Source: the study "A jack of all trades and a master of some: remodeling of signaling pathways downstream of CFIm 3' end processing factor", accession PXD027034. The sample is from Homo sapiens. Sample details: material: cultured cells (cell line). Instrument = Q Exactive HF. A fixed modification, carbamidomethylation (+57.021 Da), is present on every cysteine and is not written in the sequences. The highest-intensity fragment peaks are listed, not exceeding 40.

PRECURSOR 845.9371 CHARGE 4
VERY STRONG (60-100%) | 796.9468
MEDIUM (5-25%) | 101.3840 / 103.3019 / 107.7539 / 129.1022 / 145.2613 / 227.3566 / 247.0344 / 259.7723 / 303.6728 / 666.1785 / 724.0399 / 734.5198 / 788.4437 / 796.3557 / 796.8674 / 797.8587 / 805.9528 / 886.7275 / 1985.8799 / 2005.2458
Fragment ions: nothing assigned
Top hit: no peptide assigned
Precursor neutral mass: 3379.719 Da